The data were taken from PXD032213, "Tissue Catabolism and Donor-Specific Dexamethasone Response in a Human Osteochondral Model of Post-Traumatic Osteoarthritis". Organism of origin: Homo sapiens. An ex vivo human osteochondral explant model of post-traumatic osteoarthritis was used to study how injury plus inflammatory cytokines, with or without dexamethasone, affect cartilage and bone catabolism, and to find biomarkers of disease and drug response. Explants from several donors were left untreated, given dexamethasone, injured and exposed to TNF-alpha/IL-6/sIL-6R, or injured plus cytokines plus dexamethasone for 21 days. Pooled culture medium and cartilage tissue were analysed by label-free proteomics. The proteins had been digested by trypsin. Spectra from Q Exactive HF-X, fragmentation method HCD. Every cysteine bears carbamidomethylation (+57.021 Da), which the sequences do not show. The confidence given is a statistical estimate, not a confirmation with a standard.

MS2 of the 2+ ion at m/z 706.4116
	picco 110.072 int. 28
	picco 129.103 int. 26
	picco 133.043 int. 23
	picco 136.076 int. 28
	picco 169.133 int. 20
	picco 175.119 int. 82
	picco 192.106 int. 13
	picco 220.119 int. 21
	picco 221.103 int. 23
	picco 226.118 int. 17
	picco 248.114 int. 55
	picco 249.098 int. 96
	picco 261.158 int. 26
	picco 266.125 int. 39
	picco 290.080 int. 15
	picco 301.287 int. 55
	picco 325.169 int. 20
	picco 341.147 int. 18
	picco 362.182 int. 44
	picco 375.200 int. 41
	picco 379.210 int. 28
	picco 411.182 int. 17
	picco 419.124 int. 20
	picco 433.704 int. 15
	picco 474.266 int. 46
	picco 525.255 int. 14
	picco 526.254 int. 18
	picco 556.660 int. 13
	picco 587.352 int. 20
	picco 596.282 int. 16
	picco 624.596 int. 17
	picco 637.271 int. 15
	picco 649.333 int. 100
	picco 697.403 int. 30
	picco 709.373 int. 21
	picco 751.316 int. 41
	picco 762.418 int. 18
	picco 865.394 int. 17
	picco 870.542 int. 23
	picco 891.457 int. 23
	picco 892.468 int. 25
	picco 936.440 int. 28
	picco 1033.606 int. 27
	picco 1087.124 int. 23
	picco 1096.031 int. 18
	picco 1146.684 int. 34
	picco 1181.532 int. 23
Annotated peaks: 261.158: y2, 375.200: y3, 474.266: y4, 587.352: y5, 870.542: y8, 1033.606: y9, 1146.684: y10, 266.125: b2, 379.210: b3, 129.103: y1-H2O, 248.114: b2-H2O, 249.098: b2-NH3, 362.182: b3-NH3, 596.282: b5-NH3, 709.373: b6-NH3, 697.403: precursor-H2O++, 110.072: Imm-H, 136.076: Imm-Y
Rank 1: QHLYALVLVNNK
Conf.: confident
Competing matches: -
Mods: none; Precursor mass error: +7.3 ppm; Explained intensity: 46%; Bond coverage: 7 of 11; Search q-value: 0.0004; Measured neutral mass: 1410.809 Da; Order not shown by the fragments: Q1-H2, A5-V7, N11-K12